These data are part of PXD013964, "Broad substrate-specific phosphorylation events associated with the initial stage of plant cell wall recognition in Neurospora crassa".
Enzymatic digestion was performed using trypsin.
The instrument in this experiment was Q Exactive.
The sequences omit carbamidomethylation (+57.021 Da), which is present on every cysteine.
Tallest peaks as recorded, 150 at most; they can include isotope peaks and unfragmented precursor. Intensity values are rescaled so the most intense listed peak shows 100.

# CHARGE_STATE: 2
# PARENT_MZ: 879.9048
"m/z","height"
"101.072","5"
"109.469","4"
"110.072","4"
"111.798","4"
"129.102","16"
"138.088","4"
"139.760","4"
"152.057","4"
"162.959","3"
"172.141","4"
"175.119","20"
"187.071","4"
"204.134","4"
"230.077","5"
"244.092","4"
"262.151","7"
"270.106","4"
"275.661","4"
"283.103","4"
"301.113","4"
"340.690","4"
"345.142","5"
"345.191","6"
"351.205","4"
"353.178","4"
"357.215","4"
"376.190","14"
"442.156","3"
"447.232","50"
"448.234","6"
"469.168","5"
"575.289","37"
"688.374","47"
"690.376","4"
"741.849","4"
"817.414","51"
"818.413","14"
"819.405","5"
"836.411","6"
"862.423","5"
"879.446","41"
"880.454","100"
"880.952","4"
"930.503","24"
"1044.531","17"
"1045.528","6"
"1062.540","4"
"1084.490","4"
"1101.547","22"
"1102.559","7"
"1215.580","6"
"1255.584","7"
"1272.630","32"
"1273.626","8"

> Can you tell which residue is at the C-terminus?
R, arginine.

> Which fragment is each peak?
175.119 y1 | 262.151 y2 | 376.190 y3 | 447.232 y4 | 575.289 y5 | 688.374 y6 | 817.414 y7 | 930.503 y8 | 1044.531 y9 | 1101.547 y10 | 1272.630 y12 | 301.113 b4 | 1255.584 y12-NH3 | 283.103 b4-H2O | 469.168 b6-H2O | 101.072 a2 | 187.071 int(GE) | 230.077 int(GGD) | 244.092 int(GEG) | 448.234 y4 iso1 | 818.413 y7 iso1 | 1045.528 y9 iso1 | 1102.559 y10 iso1 | 1273.626 y12 iso1

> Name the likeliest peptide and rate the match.
1. AGGDGEGNGNIELQANSR 99%